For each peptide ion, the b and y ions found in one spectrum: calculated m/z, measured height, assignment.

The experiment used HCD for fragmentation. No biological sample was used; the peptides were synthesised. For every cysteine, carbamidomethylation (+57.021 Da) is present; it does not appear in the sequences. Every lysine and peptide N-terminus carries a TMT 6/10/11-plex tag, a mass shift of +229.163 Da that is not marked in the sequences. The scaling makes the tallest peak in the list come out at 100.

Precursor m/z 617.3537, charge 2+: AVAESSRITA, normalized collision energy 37
    191.103, 37 y2
    301.207, 77 b1
    400.276, 47 b2
    465.764, 100 b7^2
    471.313, 37 b3
    522.306, 17 b8^2
    572.830, 23 b9^2
    600.355, 71 b4
    634.352, 46 y6
    687.387, 27 b5
    763.394, 24 y7
    774.419, 18 b6
    834.432, 44 y8
    933.500, 53 y9

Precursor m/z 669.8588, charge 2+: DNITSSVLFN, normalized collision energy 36
    133.061, 28 y1
    280.129, 28 y2
    345.197, 4 b1
    459.240, 17 b2
    572.324, 46 b3
    673.372, 20 b4
    760.404, 23 b5
    847.436, 100 b6
    946.504, 78 b7
    1059.588, 37 b8

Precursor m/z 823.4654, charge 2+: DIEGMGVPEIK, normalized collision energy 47
    345.197, 100 b1
    376.276, 23 y1
    458.281, 15 b2
    489.360, 11 y2
    587.324, 16 b3
    618.402, 2 y3
    644.345, 22 b4
    715.455, 10 y4
    775.386, 9 b5
    832.407, 13 b6
    931.476, 1 b7

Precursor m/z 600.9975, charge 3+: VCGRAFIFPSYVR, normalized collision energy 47
    175.119, 100 y1
    274.187, 9 y2
    311.171, 4 y5^2
    329.239, 31 b1
    351.700, 22 b4^2
    387.218, 7 b5^2
    437.251, 6 y3
    460.752, 20 b6^2
    489.269, 17 b2
    517.294, 24 b7^2
    524.283, 14 y4
    546.291, 9 b3
    590.829, 20 b8^2
    621.336, 36 y5
    639.355, 4 b9^2
    682.871, 4 b10^2
    702.392, 1 b4
    768.404, 18 y6
    881.488, 7 y7
    920.497, 2 b6
    1028.556, 5 y8
    1033.581, 2 b7
    1099.594, 5 y9
    1180.650, 3 b8

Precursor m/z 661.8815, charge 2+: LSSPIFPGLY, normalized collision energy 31
    182.081, 4 y1
    295.165, 9 y2
    343.254, 4 b1
    352.187, 2 y3
    430.286, 4 b2
    449.239, 49 y4
    517.318, 16 b3
    596.308, 6 y5
    614.371, 2 b4
    727.455, 75 b5
    874.524, 100 b6
    1028.598, 23 b8
    1141.682, 1 b9

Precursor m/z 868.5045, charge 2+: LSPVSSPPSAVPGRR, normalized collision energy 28
    175.119, 100 y1
    331.220, 10 y2
    343.254, 50 b1
    430.286, 59 b2
    485.294, 14 y4
    626.407, 14 b4
    697.381, 15 y14^2
    713.440, 23 b5
    781.449, 36 b14^2
    800.472, 28 b6
    936.537, 20 y9
    1023.569, 5 y10
    1110.601, 15 y11
    1152.646, 18 b10
    1251.715, 29 b11
    1306.723, 21 y13
    1393.755, 11 y14
    1561.890, 44 b14

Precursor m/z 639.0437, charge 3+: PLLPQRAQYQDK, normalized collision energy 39
    376.276, 100 y1
    440.307, 52 b2
    467.805, 8 b6^2
    491.303, 17 y2
    553.391, 84 b3
    567.353, 9 b8^2
    619.361, 25 y3
    648.885, 5 b9^2
    681.870, 44 y9^2
    738.412, 23 y10^2
    770.428, 41 b11^2
    782.425, 20 y4
    794.954, 9 y11^2
    910.483, 9 y5
    981.520, 11 y6
    1362.733, 4 y9

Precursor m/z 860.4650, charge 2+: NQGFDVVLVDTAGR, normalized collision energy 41
    175.119, 37 y1
    232.140, 7 y2
    303.178, 10 y3
    344.213, 35 b1
    404.225, 100 y4
    472.272, 18 b2
    519.252, 13 y5
    529.293, 16 b3
    618.321, 7 y6
    676.362, 8 b4
    731.405, 9 y7
    791.389, 81 b5
    830.473, 7 y8
    890.457, 35 b6
    929.541, 26 y9
    989.525, 23 b7
    1044.568, 5 y10
    1102.609, 6 b8
    1191.637, 2 y11
    1248.658, 6 y12
    1316.705, 2 b10
    1376.717, 1 y13